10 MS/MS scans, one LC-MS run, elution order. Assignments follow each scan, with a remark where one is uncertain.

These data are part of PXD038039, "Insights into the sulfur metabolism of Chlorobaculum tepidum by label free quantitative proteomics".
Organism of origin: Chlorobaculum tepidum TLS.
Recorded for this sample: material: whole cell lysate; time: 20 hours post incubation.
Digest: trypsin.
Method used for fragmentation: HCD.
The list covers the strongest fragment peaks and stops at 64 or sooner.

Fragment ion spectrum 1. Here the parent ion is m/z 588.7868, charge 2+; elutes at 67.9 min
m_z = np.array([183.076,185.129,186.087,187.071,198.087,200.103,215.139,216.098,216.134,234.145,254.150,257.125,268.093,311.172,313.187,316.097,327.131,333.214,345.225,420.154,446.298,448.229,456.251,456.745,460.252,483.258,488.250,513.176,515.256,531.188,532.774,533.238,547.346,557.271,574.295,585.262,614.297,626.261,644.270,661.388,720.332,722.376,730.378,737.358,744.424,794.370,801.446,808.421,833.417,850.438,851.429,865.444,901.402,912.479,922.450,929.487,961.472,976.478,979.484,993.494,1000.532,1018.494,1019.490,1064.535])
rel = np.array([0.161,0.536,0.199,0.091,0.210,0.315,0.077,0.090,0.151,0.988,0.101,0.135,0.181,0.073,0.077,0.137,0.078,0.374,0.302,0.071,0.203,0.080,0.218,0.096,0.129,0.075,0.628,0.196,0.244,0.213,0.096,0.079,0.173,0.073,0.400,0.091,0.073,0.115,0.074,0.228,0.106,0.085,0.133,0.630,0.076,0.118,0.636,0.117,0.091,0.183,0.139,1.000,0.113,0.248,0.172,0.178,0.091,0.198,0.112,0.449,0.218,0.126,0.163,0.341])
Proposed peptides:
1) SAGE[Dehydrated]LYNDAVR, 0.60
2) S[Dehydrated]AGELYNDAVR, 0.25
Protein match: Chlorosome protein C (csmC, Q46367); Location: 91-101
Fragment assignments for the leading candidate: 198.087 b3-H2O; 216.098 b3; 327.131 b4; 345.225 y3; 460.252 y4; 557.271 y5-NH3; 574.295 y5; 585.262 b6-H2O; 720.332 y6-NH3; 737.358 y6; 833.417 y7-NH3; 850.438 y7; 961.472 y8; 1018.494 y9

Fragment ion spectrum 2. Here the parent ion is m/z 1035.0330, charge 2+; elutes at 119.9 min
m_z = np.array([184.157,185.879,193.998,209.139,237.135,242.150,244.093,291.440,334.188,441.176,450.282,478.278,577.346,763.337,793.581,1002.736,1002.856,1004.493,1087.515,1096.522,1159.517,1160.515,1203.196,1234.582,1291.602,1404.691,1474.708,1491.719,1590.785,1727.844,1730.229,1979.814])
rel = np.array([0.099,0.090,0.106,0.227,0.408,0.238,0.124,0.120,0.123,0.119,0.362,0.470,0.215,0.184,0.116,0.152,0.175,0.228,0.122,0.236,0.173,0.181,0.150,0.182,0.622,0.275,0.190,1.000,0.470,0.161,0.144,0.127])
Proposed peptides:
1) AGLVHVSLGTEAASQMNLNR as its M+1 isotope, 0.90
Mods: none; Protein match: Magnesium-protoporphyrin IX monomethyl ester oxidative cyclase, 66 kDa subunit (bchE, H2VFK1); Location: 297-316
Fragment assignments: 209.139 int(VH-CO); 237.135 int(VH); 242.150 b3; 450.282 a5; 478.278 b5; 577.346 b6; 1004.493 y9; 1234.582 y11; 1291.602 y12; 1404.691 y13; 1491.719 y14; 1590.785 y15; 1727.844 y16

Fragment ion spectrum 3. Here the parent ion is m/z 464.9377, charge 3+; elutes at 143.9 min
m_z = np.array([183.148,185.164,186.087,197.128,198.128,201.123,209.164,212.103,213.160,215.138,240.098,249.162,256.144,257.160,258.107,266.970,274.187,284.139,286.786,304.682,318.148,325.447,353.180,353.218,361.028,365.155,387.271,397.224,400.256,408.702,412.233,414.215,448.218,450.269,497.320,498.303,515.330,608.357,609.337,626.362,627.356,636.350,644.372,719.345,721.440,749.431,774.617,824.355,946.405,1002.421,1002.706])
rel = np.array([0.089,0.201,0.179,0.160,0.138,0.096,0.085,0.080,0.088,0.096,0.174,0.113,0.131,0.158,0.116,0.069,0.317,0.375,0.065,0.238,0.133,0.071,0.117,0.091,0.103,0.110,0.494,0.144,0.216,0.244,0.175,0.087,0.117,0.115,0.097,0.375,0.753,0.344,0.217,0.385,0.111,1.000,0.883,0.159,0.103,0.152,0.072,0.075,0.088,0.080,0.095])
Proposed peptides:
1) [Glu->pyro-Glu]-EIKPWIEQLVR, 0.45
Fragment assignments: 185.164 int(LV-CO); 197.128 a2; 213.160 int(LV); 240.098 int(EQ-H2O); 256.144 int(PW-CO); 257.160 y2-NH3; 258.107 int(EQ); 274.187 y2; 284.139 int(PW); 353.218 b3; 387.271 y3; 397.224 int(PWI); 412.233 int(KPW); 450.269 b4; 497.320 y4-H2O; 498.303 y4-NH3; 515.330 y4; 608.357 a5; 626.362 y5-H2O; 636.350 b5; 644.372 y5; 721.440 a6; 749.431 b6

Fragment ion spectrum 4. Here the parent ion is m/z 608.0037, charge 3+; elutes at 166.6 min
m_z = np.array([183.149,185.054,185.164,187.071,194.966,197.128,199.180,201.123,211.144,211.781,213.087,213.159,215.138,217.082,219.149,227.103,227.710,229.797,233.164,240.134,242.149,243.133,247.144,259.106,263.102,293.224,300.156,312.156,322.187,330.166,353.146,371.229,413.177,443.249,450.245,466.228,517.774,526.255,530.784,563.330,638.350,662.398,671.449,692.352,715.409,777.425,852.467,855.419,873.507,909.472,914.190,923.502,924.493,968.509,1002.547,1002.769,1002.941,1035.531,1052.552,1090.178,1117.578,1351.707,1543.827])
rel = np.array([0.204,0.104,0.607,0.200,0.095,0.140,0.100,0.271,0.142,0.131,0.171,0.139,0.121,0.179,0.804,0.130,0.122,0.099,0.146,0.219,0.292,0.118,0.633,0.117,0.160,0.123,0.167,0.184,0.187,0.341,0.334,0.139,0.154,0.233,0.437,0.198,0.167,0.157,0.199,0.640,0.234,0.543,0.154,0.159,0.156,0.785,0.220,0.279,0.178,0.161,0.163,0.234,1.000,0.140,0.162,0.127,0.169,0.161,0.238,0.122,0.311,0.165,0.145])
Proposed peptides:
1) IVGTVGELQFDVIQFR as its M+1 isotope, 0.99
Mods: none; Protein match: Peptide chain release factor 3 (prfC, Q8KE72); Location: 433-448
Fragment assignments: 185.164 a2; 213.159 b2; 300.156 int(GEL); 322.187 y2; 371.229 b4; 450.245 y3; 517.774 y8-H2O++; 563.330 y4; 638.350 b7-H2O; 662.398 y5; 777.425 y6; 924.493 y7; 1035.531 y8-NH3; 1052.552 y8; 1351.707 y11

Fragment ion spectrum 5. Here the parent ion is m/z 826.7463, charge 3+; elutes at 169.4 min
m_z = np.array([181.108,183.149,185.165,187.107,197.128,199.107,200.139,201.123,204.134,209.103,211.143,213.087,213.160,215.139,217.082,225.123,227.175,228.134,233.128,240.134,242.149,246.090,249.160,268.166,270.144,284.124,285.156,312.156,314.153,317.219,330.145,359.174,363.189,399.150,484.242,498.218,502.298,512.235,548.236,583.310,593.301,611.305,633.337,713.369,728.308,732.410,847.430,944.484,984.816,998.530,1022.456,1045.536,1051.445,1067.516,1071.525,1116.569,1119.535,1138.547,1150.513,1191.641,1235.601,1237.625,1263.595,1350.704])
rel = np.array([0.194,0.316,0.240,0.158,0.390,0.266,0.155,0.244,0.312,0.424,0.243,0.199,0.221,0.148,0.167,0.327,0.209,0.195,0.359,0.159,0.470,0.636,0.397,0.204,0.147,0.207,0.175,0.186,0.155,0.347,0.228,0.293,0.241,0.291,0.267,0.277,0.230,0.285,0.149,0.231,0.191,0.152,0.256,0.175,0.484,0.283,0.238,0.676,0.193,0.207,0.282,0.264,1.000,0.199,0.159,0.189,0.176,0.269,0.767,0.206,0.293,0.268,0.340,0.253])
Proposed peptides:
1) IQNGWTDVDVIVATPDVMGQLGK + a sodium ion in place of a proton (+21.982 Da) (site open), 0.90
Protein match: Large ribosomal subunit protein uL1 (rplA, Q8KG18); Location: 104-126
Fragment assignments: 187.107 y2-NH3; 204.134 y2; 225.123 b2-NH3; 242.149 b2; 270.144 int(ATP); 312.156 int(PDV); 317.219 y3; 502.298 y5; 633.337 y6; 732.410 y7; 847.430 y8; 944.484 y9; 1045.536 y10; 1051.445 b9; 1116.569 y11; 1150.513 b10; 1235.601 a11; 1263.595 b11

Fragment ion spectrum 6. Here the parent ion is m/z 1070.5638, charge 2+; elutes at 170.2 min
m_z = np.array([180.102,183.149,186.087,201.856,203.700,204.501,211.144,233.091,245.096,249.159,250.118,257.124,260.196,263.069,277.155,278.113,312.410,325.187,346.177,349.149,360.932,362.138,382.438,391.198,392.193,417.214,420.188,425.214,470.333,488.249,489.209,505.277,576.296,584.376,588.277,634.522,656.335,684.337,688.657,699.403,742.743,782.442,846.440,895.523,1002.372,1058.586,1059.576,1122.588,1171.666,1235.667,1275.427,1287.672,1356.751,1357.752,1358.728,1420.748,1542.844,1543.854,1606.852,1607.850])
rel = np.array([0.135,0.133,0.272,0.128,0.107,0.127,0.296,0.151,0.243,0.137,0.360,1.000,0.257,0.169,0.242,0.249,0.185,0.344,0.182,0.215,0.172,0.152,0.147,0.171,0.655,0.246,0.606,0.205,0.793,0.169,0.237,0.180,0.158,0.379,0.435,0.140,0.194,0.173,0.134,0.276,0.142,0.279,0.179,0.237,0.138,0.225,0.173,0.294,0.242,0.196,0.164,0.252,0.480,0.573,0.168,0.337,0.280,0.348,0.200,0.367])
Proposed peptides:
1) AANYLSVGQIYLM[Oxidation]DNPLLK as its M+1 isotope, 0.99
Mods: oxidation on M13; Protein match: Probable phosphoketolase (CT1524, Q8KCA0); Location: 22-40
Fragment assignments: 257.124 b3; 260.196 y2; 325.187 int(NPL); 349.149 int(ANY); 391.198 int(NYL); 392.193 a4; 420.188 b4; 470.333 y4; 584.376 y5; 699.403 y6; 782.442 y7-CH4SO; 846.440 y7; 895.523 y8-CH4SO; 1058.586 y9-CH4SO; 1122.588 y9; 1171.666 y10-CH4SO; 1235.667 y10; 1356.751 y12-CH4SO; 1357.752 y12-CH4SO isotope; 1420.748 y12; 1542.844 y14-CH4SO; 1543.854 y14-CH4SO isotope; 1606.852 y14; 1607.850 y14 isotope

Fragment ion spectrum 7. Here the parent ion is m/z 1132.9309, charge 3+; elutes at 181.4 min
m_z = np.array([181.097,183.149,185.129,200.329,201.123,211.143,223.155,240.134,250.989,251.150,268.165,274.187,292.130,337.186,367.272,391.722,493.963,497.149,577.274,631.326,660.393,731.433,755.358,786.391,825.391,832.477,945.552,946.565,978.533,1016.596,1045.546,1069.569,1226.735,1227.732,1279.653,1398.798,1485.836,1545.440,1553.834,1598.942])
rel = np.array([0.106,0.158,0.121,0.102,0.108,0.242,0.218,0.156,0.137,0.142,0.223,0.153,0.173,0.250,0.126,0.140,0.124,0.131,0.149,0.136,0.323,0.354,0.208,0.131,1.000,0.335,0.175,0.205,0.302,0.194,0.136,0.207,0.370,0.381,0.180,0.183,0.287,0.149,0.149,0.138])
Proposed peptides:
1) HIM[Oxidation]ENIAPLGSVYQAGTLSGN[Deamidated]PLALTAGLETLK, 0.85
Mods: oxidation on M3 and deamidation on N21; Protein match: Glutamate-1-semialdehyde 2,1-aminomutase (hemL, Q8KAQ7); Location: 285-317
Fragment assignments: 183.149 int(PL-CO); 185.129 int(IA); 201.123 int(LS); 211.143 int(PL); 223.155 a2; 251.150 b2; 268.165 int(PLG); 292.130 int(YQ); 577.274 b5-CH4SO; 660.393 y6; 731.433 y7; 825.391 b7; 832.477 y8; 945.552 y9; 978.533 y20++; 1016.596 y10; 1226.735 y12; 1227.732 y12 isotope; 1398.798 y14; 1485.836 y15

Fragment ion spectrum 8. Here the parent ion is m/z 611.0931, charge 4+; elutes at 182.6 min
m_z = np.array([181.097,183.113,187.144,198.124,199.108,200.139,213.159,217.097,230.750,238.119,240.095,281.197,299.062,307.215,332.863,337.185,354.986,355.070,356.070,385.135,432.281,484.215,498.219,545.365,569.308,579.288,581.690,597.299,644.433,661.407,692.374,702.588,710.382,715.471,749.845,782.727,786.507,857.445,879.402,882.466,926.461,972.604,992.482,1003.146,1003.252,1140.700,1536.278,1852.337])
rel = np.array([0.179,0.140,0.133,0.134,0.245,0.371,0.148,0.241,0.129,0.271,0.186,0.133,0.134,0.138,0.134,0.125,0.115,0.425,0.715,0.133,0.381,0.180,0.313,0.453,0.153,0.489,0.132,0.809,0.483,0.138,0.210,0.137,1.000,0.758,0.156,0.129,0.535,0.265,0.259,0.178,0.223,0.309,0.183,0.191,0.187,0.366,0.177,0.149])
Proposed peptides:
1) HTASSLIFSASPTPASVAAVLATLK as its M+1 isotope, 0.90
Mods: none; Protein match: 8-amino-7-oxononanoate synthase (bioF-1, Q8KB43); Location: 281-305
Fragment assignments: 181.097 int(PT-H2O); 199.108 int(PT); 213.159 int(VL); 432.281 y4; 484.215 b5; 545.365 y5; 569.308 a6; 579.288 b6-H2O; 597.299 b6; 644.433 y6; 692.374 b7-H2O; 710.382 b7; 715.471 y7; 786.507 y8; 857.445 b8; 972.604 y10; 1140.700 y12

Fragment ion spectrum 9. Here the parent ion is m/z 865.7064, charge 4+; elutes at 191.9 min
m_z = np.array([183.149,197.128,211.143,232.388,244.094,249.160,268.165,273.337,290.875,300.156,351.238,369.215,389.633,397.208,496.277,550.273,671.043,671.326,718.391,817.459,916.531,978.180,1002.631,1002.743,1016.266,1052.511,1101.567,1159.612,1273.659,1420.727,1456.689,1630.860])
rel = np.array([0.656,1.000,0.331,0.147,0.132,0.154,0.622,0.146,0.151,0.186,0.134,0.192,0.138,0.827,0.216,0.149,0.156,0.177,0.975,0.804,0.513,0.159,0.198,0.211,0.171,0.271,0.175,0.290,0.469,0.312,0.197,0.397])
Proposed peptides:
1) YIDQINSAFAPIPVAEVPLFNNEVVGLEMLR as its M+1 isotope, 0.90
Mods: none; Protein match: arsenite-transporting ATPase (CT0980, Q8KDR5); Location: 269-299
Fragment assignments: 249.160 a2; 268.165 int(PVA); 300.156 int(VAE); 397.208 int(PVAE); 496.277 int(PVAEV); 718.391 y6; 817.459 y7; 916.531 y8; 1052.511 b9; 1159.612 y10; 1273.659 y11; 1420.727 y12; 1630.860 y14

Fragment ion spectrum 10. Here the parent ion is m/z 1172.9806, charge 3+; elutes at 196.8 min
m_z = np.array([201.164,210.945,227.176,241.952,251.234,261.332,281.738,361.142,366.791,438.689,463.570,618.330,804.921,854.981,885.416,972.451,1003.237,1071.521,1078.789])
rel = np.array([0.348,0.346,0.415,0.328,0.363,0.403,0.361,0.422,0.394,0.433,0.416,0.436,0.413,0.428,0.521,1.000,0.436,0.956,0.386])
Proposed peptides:
1) LLPM[Oxidation]DFVVSFLKAPVFAIIITLVSSFNGFSAR as its M+1 isotope, 0.55
Fragment assignments: 227.176 b2; 885.416 y8; 972.451 y9; 1071.521 y10